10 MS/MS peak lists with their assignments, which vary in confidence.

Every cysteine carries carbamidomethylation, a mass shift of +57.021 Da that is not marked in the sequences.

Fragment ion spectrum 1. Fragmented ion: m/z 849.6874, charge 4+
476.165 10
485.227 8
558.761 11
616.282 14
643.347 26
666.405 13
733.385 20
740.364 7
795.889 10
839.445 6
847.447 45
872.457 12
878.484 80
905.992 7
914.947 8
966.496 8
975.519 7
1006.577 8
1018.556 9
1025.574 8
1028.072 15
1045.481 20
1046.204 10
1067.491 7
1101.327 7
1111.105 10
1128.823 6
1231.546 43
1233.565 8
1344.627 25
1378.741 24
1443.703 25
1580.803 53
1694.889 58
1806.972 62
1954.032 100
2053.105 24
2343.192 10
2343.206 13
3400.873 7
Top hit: IQHFASVVRPSSYTELDFQSVESAKQDAKK (60%)
Matched peaks: 733.39 -> y(13)^2 | 847.45 -> y(15)^2 | 1580.80 -> y(14)

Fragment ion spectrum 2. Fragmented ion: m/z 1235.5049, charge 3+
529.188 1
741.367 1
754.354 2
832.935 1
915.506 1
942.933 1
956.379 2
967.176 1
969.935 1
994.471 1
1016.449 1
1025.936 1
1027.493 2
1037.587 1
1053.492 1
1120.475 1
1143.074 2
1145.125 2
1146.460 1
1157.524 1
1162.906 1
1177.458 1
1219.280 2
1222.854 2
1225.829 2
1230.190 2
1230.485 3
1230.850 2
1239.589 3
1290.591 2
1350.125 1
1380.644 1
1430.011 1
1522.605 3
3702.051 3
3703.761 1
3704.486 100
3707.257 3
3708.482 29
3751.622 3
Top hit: CLCDLYMHPYCCCDLHPYPYCLCYSKR (60%)
Matched peaks: 956.38 -> b(7) | 1016.45 -> y(15)^2 | 3704.49 -> prec

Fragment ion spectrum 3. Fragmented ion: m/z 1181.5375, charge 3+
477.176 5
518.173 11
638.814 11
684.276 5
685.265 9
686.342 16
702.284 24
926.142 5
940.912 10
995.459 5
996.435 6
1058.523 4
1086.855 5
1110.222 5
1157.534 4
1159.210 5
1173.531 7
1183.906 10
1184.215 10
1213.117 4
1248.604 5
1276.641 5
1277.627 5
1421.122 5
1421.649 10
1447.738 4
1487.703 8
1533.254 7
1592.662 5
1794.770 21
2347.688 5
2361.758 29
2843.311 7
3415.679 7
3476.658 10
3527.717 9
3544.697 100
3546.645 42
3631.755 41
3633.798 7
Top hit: TNTCPQPPSQSFGLFSPCMEPAITTTSNSCPK (60%)
Matched peaks: 477.18 -> b(4) | 638.81 -> y(12)^2 | 684.28 -> b(6)-H2O | 685.27 -> b(6)-NH3 | 702.28 -> b(6) | 940.91 -> y(17)^2 | 995.46 -> y(9) | 1276.64 -> y(12) | 1421.12 -> y(26)^2

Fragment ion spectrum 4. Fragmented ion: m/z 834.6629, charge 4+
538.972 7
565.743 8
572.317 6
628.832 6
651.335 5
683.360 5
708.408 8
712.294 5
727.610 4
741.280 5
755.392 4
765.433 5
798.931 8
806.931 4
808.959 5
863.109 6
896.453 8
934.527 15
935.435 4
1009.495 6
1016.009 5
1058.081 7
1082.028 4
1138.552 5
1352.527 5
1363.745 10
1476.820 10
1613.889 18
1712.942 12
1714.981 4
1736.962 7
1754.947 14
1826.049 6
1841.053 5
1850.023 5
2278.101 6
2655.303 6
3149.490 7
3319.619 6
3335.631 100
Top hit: GLQMHGQHDGCMASLVHLAFQIYEALRPR (90%)
Mods: only the fixed ones | Bond coverage: 8 of 28
Matched peaks: 712.29 -> b(13)^2 | 798.93 -> y(13)-NH3^2 | 1058.08 -> y(18)^2 | 1352.53 -> b(12) | 1363.75 -> y(11) | 1476.82 -> y(12) | 1613.89 -> y(13) | 1712.94 -> y(14) | 1826.05 -> y(15) | 3335.63 -> prec

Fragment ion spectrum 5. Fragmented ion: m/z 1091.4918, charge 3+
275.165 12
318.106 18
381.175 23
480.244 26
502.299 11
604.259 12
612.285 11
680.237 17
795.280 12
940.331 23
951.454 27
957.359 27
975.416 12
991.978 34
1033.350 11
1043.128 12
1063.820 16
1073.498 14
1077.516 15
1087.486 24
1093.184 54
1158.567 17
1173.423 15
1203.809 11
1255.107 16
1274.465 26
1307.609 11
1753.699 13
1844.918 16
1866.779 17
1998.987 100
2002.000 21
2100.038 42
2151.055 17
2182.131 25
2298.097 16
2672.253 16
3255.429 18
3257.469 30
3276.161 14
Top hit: DAMM[Oxidation]SQNYSETPGPEVIVNNQCSTTNLQK (75%) or DAM[Oxidation]MSQNYSETPGPEVIVNNQCSTTNLQK (10%)
Localization is not certain.
Matched peaks (best match): 381.18 -> int PGPE | 480.24 -> int PGPEV | 502.30 -> y(4) | 680.24 -> b(6) | 951.45 -> y(8) | 1158.57 -> y(21)^2 | 1173.42 -> b(10) | 1274.47 -> b(11) | 1307.61 -> y(11) | 1753.70 -> b(16) | 1844.92 -> y(16) | 1866.78 -> b(17) | 1998.99 -> y(18) | 2100.04 -> y(19) | 2298.10 -> y(21)-H2O

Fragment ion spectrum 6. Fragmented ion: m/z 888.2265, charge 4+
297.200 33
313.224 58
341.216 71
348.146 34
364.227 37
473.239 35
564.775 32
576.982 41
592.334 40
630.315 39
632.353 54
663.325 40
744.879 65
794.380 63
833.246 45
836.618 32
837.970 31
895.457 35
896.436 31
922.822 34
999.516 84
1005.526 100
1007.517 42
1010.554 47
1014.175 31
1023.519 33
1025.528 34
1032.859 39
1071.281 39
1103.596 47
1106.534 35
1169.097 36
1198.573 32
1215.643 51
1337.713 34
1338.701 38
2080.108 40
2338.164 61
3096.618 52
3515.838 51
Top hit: GLGILTTMTVLLHEVPHEVGDFAILVQSGCSKK (60%)
Matched peaks: 313.22 -> a(4) | 341.22 -> b(4) | 794.38 -> y(7) | 1032.86 -> y(28)^3 | 1169.10 -> y(21)^2 | 1337.71 -> y(12) | 2080.11 -> b(20)-H2O | 3096.62 -> y(28)

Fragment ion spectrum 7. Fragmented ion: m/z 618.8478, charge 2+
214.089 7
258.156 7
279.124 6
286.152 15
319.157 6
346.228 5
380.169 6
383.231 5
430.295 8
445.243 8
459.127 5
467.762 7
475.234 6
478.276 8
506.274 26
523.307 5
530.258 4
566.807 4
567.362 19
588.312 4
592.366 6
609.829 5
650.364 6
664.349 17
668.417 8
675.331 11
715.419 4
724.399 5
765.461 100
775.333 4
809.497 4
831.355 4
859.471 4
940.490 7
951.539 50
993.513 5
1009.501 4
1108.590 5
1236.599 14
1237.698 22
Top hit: VWWPTHGLIK (99%)
Mods: none | Bond coverage: 5 of 9
Matched peaks: 258.16 -> a(2) | 286.15 -> b(2) | 383.23 -> y(7)^2 | 430.30 -> y(4) | 467.76 -> y(8)-NH3^2 | 506.27 -> int PTHGL | 567.36 -> y(5) | 668.42 -> y(6) | 765.46 -> y(7) | 951.54 -> y(8)

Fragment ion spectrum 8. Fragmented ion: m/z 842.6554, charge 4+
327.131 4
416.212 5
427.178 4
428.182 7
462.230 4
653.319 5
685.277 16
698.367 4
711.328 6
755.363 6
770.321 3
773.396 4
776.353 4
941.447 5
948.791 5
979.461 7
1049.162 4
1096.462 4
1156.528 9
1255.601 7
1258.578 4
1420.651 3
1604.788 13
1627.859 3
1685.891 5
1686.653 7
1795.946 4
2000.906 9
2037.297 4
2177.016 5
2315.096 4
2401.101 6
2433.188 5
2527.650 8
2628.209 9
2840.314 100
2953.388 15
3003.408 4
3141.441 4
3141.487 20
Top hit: AGVSTLPNNISHAYGGSHPLAESQHSGGPQSGPR (60%)
Matched peaks: 416.21 -> b(5) | 698.37 -> y(7) | 979.46 -> y(10) | 1604.79 -> y(16) | 2177.02 -> y(22) | 2401.10 -> y(24) | 2628.21 -> y(26)

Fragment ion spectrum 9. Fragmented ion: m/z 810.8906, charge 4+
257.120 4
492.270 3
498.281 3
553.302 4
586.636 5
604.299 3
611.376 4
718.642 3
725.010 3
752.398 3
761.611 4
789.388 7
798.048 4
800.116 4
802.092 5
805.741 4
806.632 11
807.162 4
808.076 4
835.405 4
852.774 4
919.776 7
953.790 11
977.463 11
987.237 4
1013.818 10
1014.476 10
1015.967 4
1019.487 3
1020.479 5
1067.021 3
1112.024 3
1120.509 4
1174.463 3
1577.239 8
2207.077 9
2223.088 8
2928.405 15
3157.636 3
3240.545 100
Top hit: SPQATYEIQFGHLQRPTHNNTSWDWAR (60%)
Matched peaks: 806.63 -> prec-NH3^4 | 1019.49 -> y(25)^3 | 1112.02 -> y(18)^2 | 1577.24 -> y(26)^2 | 2223.09 -> y(18) | 2928.41 -> y(24) | 3240.55 -> prec

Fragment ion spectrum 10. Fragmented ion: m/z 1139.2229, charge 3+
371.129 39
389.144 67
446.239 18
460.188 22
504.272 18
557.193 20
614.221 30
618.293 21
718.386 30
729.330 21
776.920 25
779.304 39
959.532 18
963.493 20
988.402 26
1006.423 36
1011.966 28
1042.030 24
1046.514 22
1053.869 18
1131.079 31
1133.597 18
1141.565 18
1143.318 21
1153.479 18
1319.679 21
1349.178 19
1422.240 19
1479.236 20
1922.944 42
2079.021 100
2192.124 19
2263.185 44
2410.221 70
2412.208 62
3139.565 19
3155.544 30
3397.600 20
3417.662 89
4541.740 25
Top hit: EMQADGFNIFAIGVADADYSELVQIGSKPSSR (90%)
Mods: none | Bond coverage: 12 of 31
Matched peaks: 389.14 -> b(3) | 446.24 -> y(4) | 460.19 -> b(4) | 557.19 -> b(5)-H2O | 614.22 -> b(6)-H2O | 718.39 -> y(7) | 779.30 -> b(7) | 959.53 -> y(9) | 988.40 -> b(9)-H2O | 1006.42 -> b(9) | 1153.48 -> b(10) | 1922.94 -> y(18) | 2079.02 -> y(20) | 2192.12 -> y(21) | 2263.19 -> y(22) | 2410.22 -> y(23) | 3155.54 -> y(30)

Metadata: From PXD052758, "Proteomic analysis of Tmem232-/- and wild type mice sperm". Source organism: Mus musculus. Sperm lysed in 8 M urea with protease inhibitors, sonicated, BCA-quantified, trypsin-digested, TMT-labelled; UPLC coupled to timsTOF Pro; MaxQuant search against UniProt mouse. Digest: trypsin. The experiment used timsTOF Pro as its mass spectrometer. The software merged each recognised isotope cluster into one peak at charge 1.